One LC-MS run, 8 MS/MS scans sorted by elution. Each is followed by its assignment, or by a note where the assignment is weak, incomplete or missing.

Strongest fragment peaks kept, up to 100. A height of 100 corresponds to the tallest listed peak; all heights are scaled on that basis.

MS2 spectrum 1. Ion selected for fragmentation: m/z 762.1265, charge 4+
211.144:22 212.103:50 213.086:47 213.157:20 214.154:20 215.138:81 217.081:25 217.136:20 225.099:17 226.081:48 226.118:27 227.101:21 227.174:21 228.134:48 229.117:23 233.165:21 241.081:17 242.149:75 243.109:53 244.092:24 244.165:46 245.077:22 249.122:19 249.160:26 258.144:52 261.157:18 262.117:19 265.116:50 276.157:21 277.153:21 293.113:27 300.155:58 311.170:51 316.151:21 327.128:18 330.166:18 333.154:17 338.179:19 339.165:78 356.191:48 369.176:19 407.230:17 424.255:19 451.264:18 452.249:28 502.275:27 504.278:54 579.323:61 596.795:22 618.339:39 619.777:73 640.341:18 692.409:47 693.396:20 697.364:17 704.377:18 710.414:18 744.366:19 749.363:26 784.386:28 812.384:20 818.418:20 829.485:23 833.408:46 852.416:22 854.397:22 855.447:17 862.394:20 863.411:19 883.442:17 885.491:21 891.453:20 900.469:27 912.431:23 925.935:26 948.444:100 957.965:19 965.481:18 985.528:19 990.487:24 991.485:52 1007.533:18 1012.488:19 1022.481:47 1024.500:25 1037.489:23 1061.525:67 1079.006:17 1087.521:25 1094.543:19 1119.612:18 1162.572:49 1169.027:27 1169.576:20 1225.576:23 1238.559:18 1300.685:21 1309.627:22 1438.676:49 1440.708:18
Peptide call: QNLLQLYENAEYKEFTIDENWKEK [0.99]
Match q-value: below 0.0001
Protein's organism: Phaeodactylum tricornutum
Assignments: y7+ = 948.444, b3-NH3+ = 339.165, y8+ = 1061.525, b5-H2O+ = 579.323, b2+ = 243.109, y2-H2O+ = 258.144, y9+ = 1162.572, y11+ = 1438.676, b2-NH3+ = 226.081, b3+ = 356.191, b6-H2O+ = 692.409, y16++ = 1022.481, y6+ = 833.408, b4-NH3+ = 452.249, y10+ = 1309.627, y2+ = 276.157, b6-NH3+ = 693.396, b10-H2O+ = 1169.576, b3-H2O+ = 338.179, int. TID = 330.166, y15++ = 965.481, y5+ = 704.377, b4-H2O+ = 451.264, b6+ = 710.414, b2-H2O+ = 225.099

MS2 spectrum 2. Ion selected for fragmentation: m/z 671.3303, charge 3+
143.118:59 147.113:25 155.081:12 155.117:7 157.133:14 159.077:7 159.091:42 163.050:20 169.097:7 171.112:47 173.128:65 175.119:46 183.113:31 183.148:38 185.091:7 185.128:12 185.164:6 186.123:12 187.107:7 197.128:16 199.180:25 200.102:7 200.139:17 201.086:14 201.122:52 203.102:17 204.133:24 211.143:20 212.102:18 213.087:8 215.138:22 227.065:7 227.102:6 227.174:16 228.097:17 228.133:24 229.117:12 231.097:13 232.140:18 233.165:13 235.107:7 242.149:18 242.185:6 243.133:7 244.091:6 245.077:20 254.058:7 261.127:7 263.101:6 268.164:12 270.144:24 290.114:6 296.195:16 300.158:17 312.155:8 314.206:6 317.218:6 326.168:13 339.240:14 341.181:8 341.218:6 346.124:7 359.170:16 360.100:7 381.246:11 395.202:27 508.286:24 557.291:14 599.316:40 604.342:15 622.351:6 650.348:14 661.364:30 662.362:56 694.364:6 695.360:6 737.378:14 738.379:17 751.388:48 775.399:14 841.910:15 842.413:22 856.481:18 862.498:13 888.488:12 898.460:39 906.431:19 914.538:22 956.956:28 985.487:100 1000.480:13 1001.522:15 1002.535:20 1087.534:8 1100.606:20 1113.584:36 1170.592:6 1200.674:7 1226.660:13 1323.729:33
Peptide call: VTEDEDPLKSFGWIYGR [0.99]
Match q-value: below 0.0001
Protein's organism: Phaeodactylum tricornutum
Assignments: y8+ = 985.487, a2+ = 173.128, y11++ = 662.362, b2+ = 201.122, y6+ = 751.388, y1+ = 175.119, W immonium = 159.091, y7+ = 898.460, y9+ = 1113.584, y11+ = 1323.729, b2-H2O+ = 183.113, y16++ = 956.956, y3+ = 395.202, y4+ = 508.286, y14++ M+1 = 842.413, y15++ = 906.431, y2+ = 232.140, y14++ = 841.910, int. PLK = 339.240, y13-H2O++ = 775.399, y9++ = 557.291, y10+ = 1226.660, int. DPL = 326.168, b3-H2O+ = 312.155, int. TED = 346.124, int. DED = 360.100, y5+ = 694.364

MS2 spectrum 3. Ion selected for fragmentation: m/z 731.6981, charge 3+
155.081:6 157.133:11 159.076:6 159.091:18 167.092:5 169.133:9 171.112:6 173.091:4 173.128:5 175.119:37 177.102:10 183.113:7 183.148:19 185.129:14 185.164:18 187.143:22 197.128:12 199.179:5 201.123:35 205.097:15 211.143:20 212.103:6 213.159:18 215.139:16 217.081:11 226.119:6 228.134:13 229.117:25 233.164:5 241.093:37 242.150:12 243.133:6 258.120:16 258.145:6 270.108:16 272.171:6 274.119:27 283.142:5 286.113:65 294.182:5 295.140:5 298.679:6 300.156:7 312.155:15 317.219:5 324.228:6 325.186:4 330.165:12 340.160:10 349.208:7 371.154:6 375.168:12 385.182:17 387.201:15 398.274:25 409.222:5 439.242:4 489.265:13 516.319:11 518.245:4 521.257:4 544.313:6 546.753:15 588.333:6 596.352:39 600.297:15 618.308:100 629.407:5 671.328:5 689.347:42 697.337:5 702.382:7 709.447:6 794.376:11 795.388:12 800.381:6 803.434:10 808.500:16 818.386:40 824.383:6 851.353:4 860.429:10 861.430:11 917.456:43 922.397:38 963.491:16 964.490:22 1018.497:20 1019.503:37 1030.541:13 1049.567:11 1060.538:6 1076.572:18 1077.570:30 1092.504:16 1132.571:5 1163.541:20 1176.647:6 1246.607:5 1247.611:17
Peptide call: VAGM[+15.9949]VFDDALGAIVEAPGDTTK [0.99]
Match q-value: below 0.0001
Protein's organism: Phaeodactylum tricornutum
Assignments: y6+ = 618.308, y9+ = 917.456, y7+ = 689.347, y8+ = 818.386, b9+ = 922.397, b12+ = 1163.541, b11+ = 1092.504, int. PGD = 270.108, y6-H2O+ = 600.297, y10+ = 1030.541, b3+ = 228.134, int. ALG = 242.150, b4+ = 375.168, y17++ = 860.429, y3+ = 349.208, int. DAL = 300.156, y8-H2O+ = 800.381, int. APG = 226.119, b2+ = 171.112, int. PGDT = 371.154, b8+ = 851.353, y5+ = 521.257

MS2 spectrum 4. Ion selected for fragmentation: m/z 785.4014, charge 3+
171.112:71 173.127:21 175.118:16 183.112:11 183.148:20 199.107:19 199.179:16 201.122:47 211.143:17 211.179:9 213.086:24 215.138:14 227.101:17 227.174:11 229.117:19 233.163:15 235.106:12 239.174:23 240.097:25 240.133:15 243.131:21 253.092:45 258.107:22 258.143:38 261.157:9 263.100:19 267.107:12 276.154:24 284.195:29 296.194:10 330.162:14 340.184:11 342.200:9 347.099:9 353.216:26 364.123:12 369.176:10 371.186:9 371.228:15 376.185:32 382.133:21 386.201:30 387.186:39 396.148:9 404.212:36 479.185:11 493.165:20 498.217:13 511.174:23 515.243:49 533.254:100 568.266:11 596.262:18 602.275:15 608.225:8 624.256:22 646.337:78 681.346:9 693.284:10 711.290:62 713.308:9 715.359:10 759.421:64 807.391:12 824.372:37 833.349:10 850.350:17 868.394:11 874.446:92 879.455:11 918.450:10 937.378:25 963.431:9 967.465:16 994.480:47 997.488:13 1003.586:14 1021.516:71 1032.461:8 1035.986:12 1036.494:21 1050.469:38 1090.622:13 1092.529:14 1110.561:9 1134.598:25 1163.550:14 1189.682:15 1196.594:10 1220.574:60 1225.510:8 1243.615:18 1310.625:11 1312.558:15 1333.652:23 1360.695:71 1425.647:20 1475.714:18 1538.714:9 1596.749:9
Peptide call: GLLSLEEHDPELFDLIEQEK [0.90]
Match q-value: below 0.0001
Protein's organism: Phaeodactylum tricornutum
Assignments: y4+ = 533.254, y7+ = 874.446, y5+ = 646.337, y8+ = 1021.516, y11+ = 1360.695, b2+ = 171.112, y6+ = 759.421, b11+ = 1220.574, y4-H2O+ = 515.243, int. LS = 201.122, b9+ = 994.480, int. HD = 253.092, y3-NH3+ = 387.186, y2-H2O+ = 258.143, y3+ = 404.212, int. LFD = 376.185, y3-H2O+ = 386.201, b3+ = 284.195, b4-H2O+ = 353.216, int. EQ-H2O = 240.097, y9+ = 1134.598, int. DP = 213.086, y2+ = 276.154, int. EEHD = 511.174, b12+ = 1333.652, int. EQ = 258.107, int. LS-CO = 173.127, y17++ M+1 = 1036.494, int. LE = 243.131, int. EHD = 382.133, int. FD = 263.100, int. PE-CO = 199.107, int. DL = 229.117, y12+ = 1475.714, int. PE = 227.101, int. LL-CO = 199.179, b4+ = 371.228, int. LF-CO = 233.163, int. PELFD = 602.275, y18++ = 1092.529, int. LE-CO = 215.138, int. SLE = 330.162, int. EHD-H2O = 364.123, int. EH = 267.107, y17++ = 1035.986, int. FD-CO = 235.106, b8+ = 879.455, int. PEL = 340.184, int. EHDP = 479.185, int. LS-H2O = 183.112, int. LL = 227.174, int. PELFDL = 715.359, int. LF = 261.157, int. DLI = 342.200, int. EEH = 396.148

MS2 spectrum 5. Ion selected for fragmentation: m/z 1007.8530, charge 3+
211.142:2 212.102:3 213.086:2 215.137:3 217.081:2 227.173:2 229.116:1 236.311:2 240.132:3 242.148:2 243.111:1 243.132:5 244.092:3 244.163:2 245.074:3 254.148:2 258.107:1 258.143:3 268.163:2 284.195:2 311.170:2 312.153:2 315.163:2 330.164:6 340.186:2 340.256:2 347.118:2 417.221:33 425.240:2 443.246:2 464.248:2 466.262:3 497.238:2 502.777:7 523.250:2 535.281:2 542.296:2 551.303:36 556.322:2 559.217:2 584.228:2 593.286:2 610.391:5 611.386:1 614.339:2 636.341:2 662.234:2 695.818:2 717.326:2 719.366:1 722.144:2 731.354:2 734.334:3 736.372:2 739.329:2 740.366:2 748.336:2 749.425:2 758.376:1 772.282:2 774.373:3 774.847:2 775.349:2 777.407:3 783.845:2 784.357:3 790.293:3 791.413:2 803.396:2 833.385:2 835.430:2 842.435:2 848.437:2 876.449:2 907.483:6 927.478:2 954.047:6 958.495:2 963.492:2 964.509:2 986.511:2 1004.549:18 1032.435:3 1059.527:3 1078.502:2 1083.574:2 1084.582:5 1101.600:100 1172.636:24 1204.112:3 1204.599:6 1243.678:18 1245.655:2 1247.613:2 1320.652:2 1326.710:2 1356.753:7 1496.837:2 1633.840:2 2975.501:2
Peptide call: SSGDWEGALEKYTAAVLAAPPSALLYANR [0.99]
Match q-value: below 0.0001
Protein's organism: Phaeodactylum tricornutum
Assignments: y10+ = 1101.600, y10++ = 551.303, y11+ = 1172.636, y9+ = 1004.549, y12+ = 1243.678, y13+ = 1356.753, y9++ = 502.777, y8+ = 907.483, y10-NH3+ = 1084.582, int. LE = 243.132, b8+ = 790.293, int. LE-CO = 215.137, int. AAP = 240.132, int. EK = 258.143, b10+ = 1032.435, int. PPSAL = 466.262, int. GAL = 242.148, b15-NH3++ = 775.349, b16++ = 833.385, b15++ = 783.845, b15-H2O++ = 774.847, b6+ = 662.234, b4+ = 347.118, b14-H2O++ = 739.329, int. AVL = 284.195, y10-H2O+ = 1083.574, y5+ = 636.341, b8-H2O+ = 772.282, b14++ = 748.336, int. KYTA = 464.248, y10-H2O++ = 542.296, int. LL = 227.173, y6+ = 749.425, int. EGA = 258.107

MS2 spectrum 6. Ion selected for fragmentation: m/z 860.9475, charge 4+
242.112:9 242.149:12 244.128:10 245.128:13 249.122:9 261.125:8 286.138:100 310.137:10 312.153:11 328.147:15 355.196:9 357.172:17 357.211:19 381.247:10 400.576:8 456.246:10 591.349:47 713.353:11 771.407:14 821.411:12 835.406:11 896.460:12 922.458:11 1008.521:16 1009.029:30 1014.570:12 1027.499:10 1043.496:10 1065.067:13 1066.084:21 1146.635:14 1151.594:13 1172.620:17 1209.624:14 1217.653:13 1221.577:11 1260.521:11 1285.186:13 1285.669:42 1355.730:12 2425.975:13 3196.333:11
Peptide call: VADVASTIDPETLLAYLQWHALHAYAPFLSK [0.90]
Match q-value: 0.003
Protein's organism: Phaeodactylum tricornutum
Assignments: b3+ = 286.138, y5+ = 591.349, y17++ M+1 = 1009.029, y17++ = 1008.521, int. PET = 328.147, y10+ = 1146.635, y22++ = 1285.186, y18++ = 1065.067, y11+ = 1217.653, b5+ = 456.246, int. PET-H2O = 310.137

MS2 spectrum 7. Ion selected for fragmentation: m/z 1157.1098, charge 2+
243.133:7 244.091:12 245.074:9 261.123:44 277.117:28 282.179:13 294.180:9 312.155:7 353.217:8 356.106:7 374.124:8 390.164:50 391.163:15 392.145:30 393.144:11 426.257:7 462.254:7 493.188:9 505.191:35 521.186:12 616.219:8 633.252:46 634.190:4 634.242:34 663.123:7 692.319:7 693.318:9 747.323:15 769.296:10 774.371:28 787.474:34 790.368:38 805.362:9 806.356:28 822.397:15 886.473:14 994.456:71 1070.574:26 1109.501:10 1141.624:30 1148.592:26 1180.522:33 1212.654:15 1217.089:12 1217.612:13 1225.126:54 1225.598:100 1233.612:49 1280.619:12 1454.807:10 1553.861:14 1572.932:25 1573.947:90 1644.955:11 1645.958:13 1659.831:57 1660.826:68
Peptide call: M[+15.9949]IDPSSLVELAAALNVAQEVAR [0.90]
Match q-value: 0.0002
Protein's organism: Phaeodactylum tricornutum
Assignments: b12-H2O+ = 1225.598, b2+ = 261.123, y11+ = 1141.624, y10+ = 1070.574, p-NH3++ = 1148.592, y12+ = 1212.654, y8+ = 886.473, y15+ = 1553.861, y14+ = 1454.807, b3-CH4SO+ = 312.155

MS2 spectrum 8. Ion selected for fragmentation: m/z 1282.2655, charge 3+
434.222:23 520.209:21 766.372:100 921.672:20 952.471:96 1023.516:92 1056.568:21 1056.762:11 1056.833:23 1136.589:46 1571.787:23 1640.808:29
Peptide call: ASNTANDSSENAAEEPFLGATQNFELLASVFANDATK [0.60] / none of these [0.40]
Assignments: y7+ = 766.372, y9+ = 952.471, y10+ = 1023.516, y11+ = 1136.589, y4+ = 434.222

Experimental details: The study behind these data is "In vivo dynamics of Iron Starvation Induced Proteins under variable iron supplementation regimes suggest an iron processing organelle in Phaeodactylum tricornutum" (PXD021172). Taxon: Phaeodactylum tricornutum. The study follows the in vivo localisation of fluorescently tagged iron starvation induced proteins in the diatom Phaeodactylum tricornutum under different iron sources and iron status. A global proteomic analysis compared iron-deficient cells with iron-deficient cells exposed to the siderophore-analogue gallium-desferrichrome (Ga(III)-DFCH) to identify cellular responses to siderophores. Cells grown in Mf medium, then 3 days iron-deficient ± 1 µM Ga(III)-DFCH; sonication with digitonin, acetone precipitation, trypsin digestion, ZipTip desalting; nanoLC C18 50 cm, 2 h gradient, Q Exactive Plus, HCD Top20 DDA. Conditions of this sample: material: cells. Digested with trypsin. MS/MS acquired on Q Exactive Plus.